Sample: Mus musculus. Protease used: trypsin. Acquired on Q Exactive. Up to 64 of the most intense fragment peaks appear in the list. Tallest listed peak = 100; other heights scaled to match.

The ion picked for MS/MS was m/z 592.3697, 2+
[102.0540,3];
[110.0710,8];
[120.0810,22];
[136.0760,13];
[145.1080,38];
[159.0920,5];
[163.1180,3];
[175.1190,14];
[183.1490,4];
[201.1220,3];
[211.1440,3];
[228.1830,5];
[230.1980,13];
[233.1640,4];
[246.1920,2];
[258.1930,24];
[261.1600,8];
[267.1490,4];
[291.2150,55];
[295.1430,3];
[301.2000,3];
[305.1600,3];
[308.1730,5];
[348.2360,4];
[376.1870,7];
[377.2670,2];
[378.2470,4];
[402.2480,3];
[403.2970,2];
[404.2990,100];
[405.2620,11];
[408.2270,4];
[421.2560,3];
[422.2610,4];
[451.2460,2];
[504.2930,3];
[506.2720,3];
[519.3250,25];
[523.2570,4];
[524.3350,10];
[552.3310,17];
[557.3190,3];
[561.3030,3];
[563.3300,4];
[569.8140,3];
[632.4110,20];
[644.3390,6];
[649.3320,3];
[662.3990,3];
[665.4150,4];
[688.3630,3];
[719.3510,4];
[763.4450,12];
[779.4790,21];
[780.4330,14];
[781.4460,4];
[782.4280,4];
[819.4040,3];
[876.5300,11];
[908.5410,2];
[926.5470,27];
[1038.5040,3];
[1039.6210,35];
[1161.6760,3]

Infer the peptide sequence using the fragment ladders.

The neutral mass of the precursor (m/z 592.3697, 2+) is 1182.725 Da.

y series, C-terminal end first, starting from the mass of water plus a proton (19.018):
y1 291.2150: +272.1972 = K(+144.10)
y2 404.2990: +113.0840 = L/I
y3 519.3250: +115.0260 = D
y4 632.4110: +113.0860 = L/I
y5 779.4790: +147.0680 = F
y6 926.5470: +147.0680 = F
Between the last y ion and the whole peptide (MH+): 257.19 = L/I with the terminal +144.10

b ions read from the N-terminal end; the starting point is a proton (1.007):
b1 258.1930: +257.1857 = L/I with the terminal +144.10
b2 405.2620: +147.0690 = F
b3 552.3310: +147.0690 = F
b4 665.4150: +113.0840 = L/I
What remains between the final b ion and the whole peptide (MH+, less water)? 500.31 = residues left unassigned

We match the spectrum to (itraq4)-LFFLDLK(itraq4), calculated mass 1182.726 Da. Telling L from I takes more than these masses.

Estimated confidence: confident
What each peak is: 404.2990 [y2], 291.2150 [y1], 145.1080 [intact tag], 926.5470 [y6], 519.3250 [y3], 258.1930 [b1], 120.0810 [imm. F], 779.4790 [y5], 632.4110 [y4], 552.3310 [b3], 230.1980 [a1], 405.2620 [b2], 524.3350 [a3], 261.1600 [internal FL], 376.1870 [internal FLD], 267.1490 [internal FF-CO], 665.4150 [b4], 523.2570 [internal FFLD], 233.1640 [internal FL-CO], 408.2270 [internal FFL], 295.1430 [internal FF], 377.2670 [a2], 908.5410 [y6-H2O]